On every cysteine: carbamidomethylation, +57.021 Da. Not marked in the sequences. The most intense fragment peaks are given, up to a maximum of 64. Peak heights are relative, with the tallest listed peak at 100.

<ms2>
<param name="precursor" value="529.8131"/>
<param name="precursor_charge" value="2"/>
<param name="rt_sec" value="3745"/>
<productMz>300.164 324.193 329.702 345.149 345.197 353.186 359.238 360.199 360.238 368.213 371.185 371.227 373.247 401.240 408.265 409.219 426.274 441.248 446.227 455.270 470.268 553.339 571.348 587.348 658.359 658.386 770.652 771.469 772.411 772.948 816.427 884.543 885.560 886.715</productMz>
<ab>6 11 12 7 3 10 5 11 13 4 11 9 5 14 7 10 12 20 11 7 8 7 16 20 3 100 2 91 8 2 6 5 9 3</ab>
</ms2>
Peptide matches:
* SSLLAVEALR	secure, 99%
Mods: none
Formula: C46H83N13O15
Matched intensity: 59%
Cleavages seen: 6 of 9
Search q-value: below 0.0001
Source protein: Orotate phosphoribosyltransferase (pyrE, A5FGN8)
Position in protein: 134-143
Observed mass: 1057.612 Da
Annotation: 329.702 (y6++); 359.238 (y3+); 401.240 (b4+); 470.268 (y4-H2O+); 553.339 (b6-H2O+); 571.348 (b6+); 587.348 (y5+); 658.386 (y6+); 771.469 (y7+); 884.543 (y8+)

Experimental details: Sample from Flavobacterium johnsoniae. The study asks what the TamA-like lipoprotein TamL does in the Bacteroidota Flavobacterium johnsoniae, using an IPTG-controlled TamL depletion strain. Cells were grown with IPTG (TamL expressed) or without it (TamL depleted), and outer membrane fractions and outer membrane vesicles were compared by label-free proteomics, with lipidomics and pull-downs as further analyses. Experimental condition: medium: CYE medium. Protease: trypsin. The peptides were measured on timsTOF Pro.